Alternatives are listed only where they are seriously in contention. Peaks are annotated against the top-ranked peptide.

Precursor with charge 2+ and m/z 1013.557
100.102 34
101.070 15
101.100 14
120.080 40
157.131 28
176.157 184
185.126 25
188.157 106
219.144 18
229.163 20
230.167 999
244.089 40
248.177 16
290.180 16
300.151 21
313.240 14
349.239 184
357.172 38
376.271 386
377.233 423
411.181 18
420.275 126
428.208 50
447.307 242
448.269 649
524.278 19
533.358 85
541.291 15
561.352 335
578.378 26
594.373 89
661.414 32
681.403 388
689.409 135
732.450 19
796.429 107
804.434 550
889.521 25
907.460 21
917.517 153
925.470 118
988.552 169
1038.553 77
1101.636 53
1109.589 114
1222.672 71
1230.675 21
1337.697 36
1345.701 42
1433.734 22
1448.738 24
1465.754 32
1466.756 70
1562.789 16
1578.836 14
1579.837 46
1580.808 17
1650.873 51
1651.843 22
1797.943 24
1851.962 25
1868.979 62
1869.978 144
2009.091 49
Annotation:
- y1 +K(tmt), 376.271
- y2 +A, 447.307
- y3 +F, 594.373
- y4 +S, 681.403
- y5 +D, 796.429
- y6 +E, 925.470
- y7 +I, 1038.553
- y8 +A, 1109.589
- y9 +I, 1222.672
- y10 +D, 1337.697
- y11 +Q, 1465.754
- y12 +I, 1578.836
- b1 +(tmt)-F, 377.233
- b2 +A, 448.269
- b3 +I, 561.352
- b4 +Q, 689.409
- b5 +D, 804.434
- b6 +I, 917.517
- b7 +A, 988.552
- b8 +I, 1101.636
- b9 +E, 1230.675
- b10 +D, 1345.701
- y6-H2O, 907.460
- y11-NH3, 1448.738
- a1, 349.239
- a2, 420.275
- a3, 533.358
- a4, 661.414
- a6, 889.521
- int AI-CO, 157.131
- int AI, 185.126
- int QD, 244.089
- int DIA, 300.151
- int IQD, 357.172
- int AIQD, 428.208
- Q immonium, 101.070
- F immonium, 120.080
- tag ion, 230.167
Peptide call: (tmt)-FAIQDIAIEDSFAK(tmt)
Conf.: 99%
Not ruled out: none close
Elemental formula: C88[13C]8H150N18[15N]2O27; Intensity explained: 85%; Bond coverage: 13 of 13; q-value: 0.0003; Protein: Alpha actinin (NEMVEDRAFT_v1g206855, A7S4X0); Position in protein: 130-143; Protein's organism: Nematostella vectensis; Neutral mass: 2025.099 Da; Stretches of unproven order: none

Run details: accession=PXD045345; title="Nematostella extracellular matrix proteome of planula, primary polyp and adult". Sample origin: Nematostella vectensis. Enzyme: trypsin. Instrument for these spectra: Q Exactive.